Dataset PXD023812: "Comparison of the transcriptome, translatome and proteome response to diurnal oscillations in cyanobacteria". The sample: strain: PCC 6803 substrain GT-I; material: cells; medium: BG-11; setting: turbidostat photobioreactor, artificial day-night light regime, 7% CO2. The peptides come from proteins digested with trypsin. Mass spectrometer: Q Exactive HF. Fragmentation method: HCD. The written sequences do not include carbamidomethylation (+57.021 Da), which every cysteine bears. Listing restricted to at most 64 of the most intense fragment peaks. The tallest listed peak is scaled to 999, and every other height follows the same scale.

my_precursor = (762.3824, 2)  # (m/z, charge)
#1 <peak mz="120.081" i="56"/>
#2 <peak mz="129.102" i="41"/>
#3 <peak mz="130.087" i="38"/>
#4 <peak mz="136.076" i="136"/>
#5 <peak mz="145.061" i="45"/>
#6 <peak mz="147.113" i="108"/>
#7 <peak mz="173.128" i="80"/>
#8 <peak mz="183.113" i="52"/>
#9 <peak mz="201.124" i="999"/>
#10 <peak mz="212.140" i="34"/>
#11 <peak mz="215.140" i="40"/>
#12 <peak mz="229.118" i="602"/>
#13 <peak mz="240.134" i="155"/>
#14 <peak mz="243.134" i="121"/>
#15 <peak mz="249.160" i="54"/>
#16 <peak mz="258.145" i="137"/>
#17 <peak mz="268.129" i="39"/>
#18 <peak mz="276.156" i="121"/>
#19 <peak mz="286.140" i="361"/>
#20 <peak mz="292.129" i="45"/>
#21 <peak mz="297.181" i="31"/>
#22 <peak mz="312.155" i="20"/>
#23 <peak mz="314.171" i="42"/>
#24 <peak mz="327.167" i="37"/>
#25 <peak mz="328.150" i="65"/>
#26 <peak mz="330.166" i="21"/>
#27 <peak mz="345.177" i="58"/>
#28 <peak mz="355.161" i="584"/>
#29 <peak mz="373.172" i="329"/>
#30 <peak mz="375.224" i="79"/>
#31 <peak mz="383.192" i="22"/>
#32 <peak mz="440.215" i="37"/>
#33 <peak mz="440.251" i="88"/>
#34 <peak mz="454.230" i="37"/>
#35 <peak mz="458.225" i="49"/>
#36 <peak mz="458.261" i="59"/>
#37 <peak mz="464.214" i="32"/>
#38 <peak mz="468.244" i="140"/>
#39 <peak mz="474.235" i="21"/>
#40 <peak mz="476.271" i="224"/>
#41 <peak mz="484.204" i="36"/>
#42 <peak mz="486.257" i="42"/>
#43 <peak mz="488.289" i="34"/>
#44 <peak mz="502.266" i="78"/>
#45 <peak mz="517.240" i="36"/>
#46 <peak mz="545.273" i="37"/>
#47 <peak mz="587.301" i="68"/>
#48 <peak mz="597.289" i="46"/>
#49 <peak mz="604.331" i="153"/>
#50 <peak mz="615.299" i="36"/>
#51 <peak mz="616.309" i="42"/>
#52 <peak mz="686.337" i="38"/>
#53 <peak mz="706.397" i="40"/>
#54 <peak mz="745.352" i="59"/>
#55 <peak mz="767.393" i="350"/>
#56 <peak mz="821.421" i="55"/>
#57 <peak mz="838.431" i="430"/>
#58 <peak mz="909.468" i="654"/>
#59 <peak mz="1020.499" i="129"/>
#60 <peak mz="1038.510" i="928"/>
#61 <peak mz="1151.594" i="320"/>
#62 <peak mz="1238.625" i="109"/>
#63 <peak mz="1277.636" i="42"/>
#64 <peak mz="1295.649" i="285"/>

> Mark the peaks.
y1 +K = 147.113; y2 +E = 276.156; y3 +V = 375.224; y4 +T = 476.271; y5 +Q = 604.331; y6 +Y = 767.393; y7 +A = 838.431; y8 +A = 909.468; y9 +E = 1038.510; y10 +I = 1151.594; y11 +S = 1238.625; y12 +G = 1295.649; b2 +DL = 229.118; b3 +G = 286.140; b4 +S = 373.172; b5 +I = 486.257; b6 +E = 615.299; b7 +A = 686.337; y1-H2O = 129.102; y1-NH3 = 130.087; y4-H2O = 458.261; y5-NH3 = 587.301; y9-H2O = 1020.499; y12-H2O = 1277.636; b3-H2O = 268.129; b4-H2O = 355.161; b5-H2O = 468.244; b6-H2O = 597.289; a2 = 201.124; a3 = 258.145; a4 = 345.177; int. GS = 145.061; int. IE-CO = 215.140; int. IE = 243.134; int. YQ = 292.129; int. SIE-H2O = 312.155; int. IEA = 314.171; int. SIE = 330.166; int. QTVE = 458.225; int. AYQT = 464.214; Y immonium = 136.076

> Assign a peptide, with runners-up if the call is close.
DLGSIEAAYQTVEK (99%)

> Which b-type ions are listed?
b2, b3, b4, b5, b6 and b7.